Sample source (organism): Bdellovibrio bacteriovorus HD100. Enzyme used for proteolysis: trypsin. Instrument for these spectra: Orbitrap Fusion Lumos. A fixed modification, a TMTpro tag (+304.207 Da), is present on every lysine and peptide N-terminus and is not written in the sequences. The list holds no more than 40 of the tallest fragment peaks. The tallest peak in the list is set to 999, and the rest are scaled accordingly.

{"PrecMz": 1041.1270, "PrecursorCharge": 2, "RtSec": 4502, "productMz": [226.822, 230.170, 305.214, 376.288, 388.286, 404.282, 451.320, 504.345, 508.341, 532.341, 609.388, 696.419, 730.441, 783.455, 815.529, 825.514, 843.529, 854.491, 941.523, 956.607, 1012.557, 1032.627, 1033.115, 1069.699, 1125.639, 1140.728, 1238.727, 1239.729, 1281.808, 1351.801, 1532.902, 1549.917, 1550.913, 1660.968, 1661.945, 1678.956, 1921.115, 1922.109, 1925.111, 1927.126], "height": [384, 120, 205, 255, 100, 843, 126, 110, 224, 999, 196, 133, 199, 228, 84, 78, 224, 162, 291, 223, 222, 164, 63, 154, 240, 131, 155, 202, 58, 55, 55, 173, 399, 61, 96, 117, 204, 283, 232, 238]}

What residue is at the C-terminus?
Lysine, symbol K.

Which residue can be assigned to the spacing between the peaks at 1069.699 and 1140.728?
The two peaks differ by 71.029; this matches alanine (A), residue mass 71.037.

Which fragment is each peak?
451.320 is y1, 508.341 is y2, 609.388 is y3, 696.419 is y4, 783.455 is y5, 854.491 is y6, 941.523 is y7, 1012.557 is y8, 1125.639 is y9, 1238.727 is y10, 1351.801 is y11, 1549.917 is y13, 404.282 is b1, 532.341 is b2, 730.441 is b4, 843.529 is b5, 956.607 is b6, 1069.699 is b7, 1140.728 is b8, 825.514 is b5-H2O, 376.288 is a1, 504.345 is a2, 815.529 is a5, 305.214 is tag ion, 1239.729 is y10 iso1

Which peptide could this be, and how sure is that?
VQPTIILASASSTGK (confident)

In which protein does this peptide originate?
Electron transfer flavoprotein subunit alpha (etfA, Q6MRQ3), residues 84 to 98.

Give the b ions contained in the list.
b1, b2, b4, b5, b6, b7 and b8.